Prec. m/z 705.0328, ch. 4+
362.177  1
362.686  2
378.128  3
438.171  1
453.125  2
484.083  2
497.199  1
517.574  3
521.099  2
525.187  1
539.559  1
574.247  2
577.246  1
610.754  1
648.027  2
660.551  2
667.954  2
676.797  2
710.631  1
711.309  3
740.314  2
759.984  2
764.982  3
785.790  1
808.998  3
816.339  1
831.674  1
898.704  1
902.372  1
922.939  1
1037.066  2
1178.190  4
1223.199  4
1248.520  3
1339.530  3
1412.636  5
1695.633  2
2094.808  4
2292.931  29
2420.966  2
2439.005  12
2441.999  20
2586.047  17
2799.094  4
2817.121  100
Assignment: DDFFYEDRNHDDWSHDYDNRR - high
Modifications: none | Chemical formula: C121H157N37O43 | Calculated monoisotopic mass: 2816.1236 Da | Mass error: -7.6 ppm | Intensity explained: 56% | Cleavages seen: 6 of 20 | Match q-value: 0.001 | Precursor neutral mass: 2816.102 Da
Peak annotations: y5^2+ at 362.18, y13^3+ at 577.25, y16^3+ at 710.63, y17 at 2292.93, y17^3+ at 764.98, y18^4+ at 610.75, b3 at 378.13, b10 at 1339.53, b16 at 2094.81, precursor at 2817.12

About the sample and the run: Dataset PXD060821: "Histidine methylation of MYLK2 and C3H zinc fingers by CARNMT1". Organisms in this study: Caenorhabditis elegans and Homo sapiens. Acetone-precipitated or gel-excised proteins, reduced/alkylated, trypsin or Lys-C digested, ZipTip C18 cleanup; nanoElute C18 Aurora column, 30 min gradient, timsTOF Pro DDA top 10. Sample conditions: strain: Flp-In T-REx 293 (HEK293-derived). The digest was prepared with trypsin. MS used: timsTOF Pro.